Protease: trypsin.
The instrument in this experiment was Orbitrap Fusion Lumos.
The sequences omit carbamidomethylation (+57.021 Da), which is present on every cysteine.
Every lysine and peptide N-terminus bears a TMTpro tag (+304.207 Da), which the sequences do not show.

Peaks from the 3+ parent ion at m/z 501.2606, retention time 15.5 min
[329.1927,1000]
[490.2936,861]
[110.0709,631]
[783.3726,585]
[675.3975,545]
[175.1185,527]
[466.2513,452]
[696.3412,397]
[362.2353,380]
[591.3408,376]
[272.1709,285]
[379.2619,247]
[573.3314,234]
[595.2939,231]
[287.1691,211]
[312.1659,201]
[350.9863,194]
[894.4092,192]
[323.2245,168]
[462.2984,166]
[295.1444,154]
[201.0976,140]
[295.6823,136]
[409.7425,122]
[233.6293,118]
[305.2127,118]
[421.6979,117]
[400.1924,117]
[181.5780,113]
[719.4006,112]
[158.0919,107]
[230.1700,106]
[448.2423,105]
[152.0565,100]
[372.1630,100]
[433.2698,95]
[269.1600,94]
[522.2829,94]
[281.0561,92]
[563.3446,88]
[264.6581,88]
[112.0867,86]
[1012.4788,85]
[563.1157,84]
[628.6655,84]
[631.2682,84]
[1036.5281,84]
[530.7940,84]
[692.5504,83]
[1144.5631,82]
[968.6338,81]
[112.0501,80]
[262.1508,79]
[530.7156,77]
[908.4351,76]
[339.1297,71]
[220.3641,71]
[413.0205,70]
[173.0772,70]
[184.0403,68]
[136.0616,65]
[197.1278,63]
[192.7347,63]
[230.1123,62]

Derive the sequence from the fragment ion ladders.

The precursor appears at m/z 501.2606 with charge 3+; its neutral mass is 1500.760 Da.

From a start of water plus a proton (19.018), the y ions read from the C-terminal end:
y1 175.1185: +156.1007 = R
y3 329.1927: +154.0742 = maybe G + P; order not shown
y4 466.2513: +137.0586 = H
y5 595.2939: +129.0426 = E
y6 696.3412: +101.0473 = T
y7 783.3726: +87.0314 = S
y9 1012.4788: +229.1062 = maybe Q + T; order not shown
Going from the last y ion to the whole peptide (MH+): 489.29 = maybe A + N, or G + Q, after taking off the terminal +304.21; order not shown

We read the b series from the N-terminus, starting from a proton (1.007):
b1 362.2353: +361.2280 = G with the terminal +304.21
b2 490.2936: +128.0583 = Q
b3 591.3408: +101.0472 = T
b4 719.4006: +128.0598 = Q
b(n) 1036.5281: +317.1275 = maybe M + W; order not shown

So far the sequence reads GQTQSTEH<gap 154.0742>R, with masses in place of the unread parts.

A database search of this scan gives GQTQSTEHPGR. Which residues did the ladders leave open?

PG weighs 154.074, for the gap of 154.0742.
Calculated mass 1500.761 Da; observed 1500.760 Da.

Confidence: 99%
Annotated peaks:
mz,ion
110.0709,Imm-H
112.0867,Imm-R-NH3
158.0919,y1-NH3
175.1185,y1
230.1123,internal QT
233.6293,y4 2+
305.2127,cleaved tag
312.1659,y3-NH3
329.1927,y3
362.2353,b1
448.2423,y4-H2O
462.2984,a2
466.2513,y4
490.2936,b2
563.3446,a3
573.3314,b3-H2O
591.3408,b3
595.2939,y5
696.3412,y6
719.4006,b4
783.3726,y7
894.4092,y8-NH3
1012.4788,y9
1036.5281,b7